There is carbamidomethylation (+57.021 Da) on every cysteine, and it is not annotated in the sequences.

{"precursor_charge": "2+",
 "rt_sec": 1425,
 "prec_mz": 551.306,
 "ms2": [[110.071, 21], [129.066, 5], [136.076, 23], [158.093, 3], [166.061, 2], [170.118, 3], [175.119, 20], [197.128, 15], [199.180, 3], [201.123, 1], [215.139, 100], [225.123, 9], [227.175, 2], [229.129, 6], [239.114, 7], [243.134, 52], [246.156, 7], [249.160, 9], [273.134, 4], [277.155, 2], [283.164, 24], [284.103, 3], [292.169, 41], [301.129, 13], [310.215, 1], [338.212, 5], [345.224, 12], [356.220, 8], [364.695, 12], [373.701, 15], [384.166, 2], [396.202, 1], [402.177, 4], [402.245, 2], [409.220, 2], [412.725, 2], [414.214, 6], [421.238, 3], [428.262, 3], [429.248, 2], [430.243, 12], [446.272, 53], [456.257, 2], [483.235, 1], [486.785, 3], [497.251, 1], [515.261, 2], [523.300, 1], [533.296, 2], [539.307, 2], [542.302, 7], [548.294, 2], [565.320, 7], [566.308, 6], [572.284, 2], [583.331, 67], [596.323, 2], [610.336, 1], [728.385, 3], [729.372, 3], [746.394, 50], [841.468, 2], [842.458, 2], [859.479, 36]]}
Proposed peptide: EILYHTVAR
Match probability: 0.99
Modifications: none
Calculated mass: 1100.5978 Da
Share of listed intensity explained: 92%
Marked peaks:
m/z 110.071: H immonium
m/z 136.076: Y immonium
m/z 158.093: y1-NH3
m/z 175.119: y1
m/z 199.180: int. IL-CO
m/z 201.123: int. TV
m/z 215.139: a2
m/z 225.123: b2-H2O
m/z 227.175: int. IL
m/z 229.129: y2-NH3
m/z 239.114: int. HT
m/z 243.134: b2
m/z 246.156: y2
m/z 249.160: int. LY-CO
m/z 273.134: int. YH-CO
m/z 277.155: int. LY
m/z 283.164: y5-H2O++
m/z 292.169: y5++
m/z 301.129: int. YH
m/z 345.224: y3
m/z 356.220: b3
m/z 364.695: y6-H2O++
m/z 373.701: y6++
m/z 384.166: int. YHT-H2O
m/z 402.177: int. YHT
m/z 409.220: int. HTVA
m/z 414.214: int. LYH
m/z 421.238: y7-H2O++
m/z 428.262: y4-H2O
m/z 429.248: y4-NH3
m/z 430.243: y7++
m/z 446.272: y4
m/z 486.785: y8++
m/z 515.261: int. LYHT
m/z 542.302: prec-H2O++
m/z 565.320: y5-H2O
m/z 566.308: y5-NH3
m/z 583.331: y5
m/z 728.385: y6-H2O
m/z 729.372: y6-NH3
m/z 746.394: y6
m/z 841.468: y7-H2O
m/z 842.458: y7-NH3
m/z 859.479: y7

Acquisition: Sample conditions: run type: standard. Fragment ions were generated by HCD. Sample: chemically synthesised peptides.